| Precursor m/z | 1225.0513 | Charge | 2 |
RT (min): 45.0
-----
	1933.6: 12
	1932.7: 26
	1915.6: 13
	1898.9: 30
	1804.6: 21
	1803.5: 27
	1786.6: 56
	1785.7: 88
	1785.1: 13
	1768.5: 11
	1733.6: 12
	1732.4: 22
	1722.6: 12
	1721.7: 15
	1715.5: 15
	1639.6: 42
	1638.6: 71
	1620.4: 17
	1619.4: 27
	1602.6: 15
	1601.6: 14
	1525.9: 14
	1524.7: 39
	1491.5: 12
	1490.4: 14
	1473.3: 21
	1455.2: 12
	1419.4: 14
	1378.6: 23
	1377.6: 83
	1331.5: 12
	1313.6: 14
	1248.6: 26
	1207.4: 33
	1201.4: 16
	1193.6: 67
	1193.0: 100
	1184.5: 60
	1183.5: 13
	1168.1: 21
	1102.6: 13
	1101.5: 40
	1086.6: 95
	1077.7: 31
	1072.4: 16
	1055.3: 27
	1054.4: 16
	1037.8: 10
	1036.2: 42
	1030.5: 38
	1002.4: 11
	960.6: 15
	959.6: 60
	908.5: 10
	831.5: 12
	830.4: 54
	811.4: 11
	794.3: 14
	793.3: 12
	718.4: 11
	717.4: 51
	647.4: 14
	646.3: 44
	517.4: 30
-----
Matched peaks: y5 (517.4) | y6 (646.3) | y7 (717.4) | y8 (830.4) | y9 (959.6) | y10 (1030.5) | y11 (1101.5) | y12 (1248.6) | y13 (1377.6) | y14 (1524.7) | y15 (1638.6) | y16 (1785.7) | y17 (1898.9) | y19^2+ (1036.2) | y20^2+ (1086.6) | y21^2+ (1168.1) | b7 (811.4) | b9 (1072.4) | b10 (1201.4) | b12 (1419.4) | b13 (1490.4) | b14 (1619.4) | b16 (1803.5) | b17 (1932.7) | b7-H2O (793.3) | b7-NH3 (794.3) | b8-NH3 (908.5) | b9-H2O (1054.4) | b9-NH3 (1055.3) | b10-H2O (1183.5) | b10-NH3 (1184.5) | b11-NH3 (1331.5) | b14-H2O (1601.6) | b14-NH3 (1602.6) | b15-NH3 (1715.5) | b17-NH3 (1915.6) | y7 isotope (718.4) | y8 isotope (831.5) | y9 isotope (960.6) | y11 isotope (1102.6) | y13 isotope (1378.6) | b13 isotope (1491.5) | y14 isotope (1525.9) | b14 isotope (1620.4) | y15 isotope (1639.6) | y16 isotope (1786.6) | b16 isotope (1804.6) | b17 isotope (1933.6)
Proposed peptide: NYTGDIM(ox)NFEM(ox)AAELAEAEGIK
Conf.: 0.99
Chemical formula: C104H161N25O39S2
Calculated mass: 2448.0825 Da
Share of listed intensity explained: 78%
Bond coverage: 16 of 21
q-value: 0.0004
Protein's organism: Acetobacterium wieringae
Residues the ladder does not order: G4-D5, A18-K22

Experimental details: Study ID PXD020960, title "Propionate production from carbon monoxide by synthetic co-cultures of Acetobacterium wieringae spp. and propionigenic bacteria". Organisms in this study: Acetobacterium wieringae and Anaerotignum neopropionicum DSM 3847. Sample details: strain: Acetobacterium wieringae strain JM + Anaerotignum neopropionicum DSM 3847; material: cell pellet; treatment: carbon monoxide with 20 mM acetate; medium: basal medium with 1 mM formate, 0.1 g/L yeast extract, 20 mM acetate, CO/N2/CO2 (50:30:20) headspace; time: day 15; extract: SDS lysate, in-gel trypsin digest; fraction: gel slice 2. Protein cleavage by trypsin. The fragmentation method was CID, and the measurements were made on LTQ Orbitrap. Fragments were measured at unit resolution, so match them within 0.5 m/z.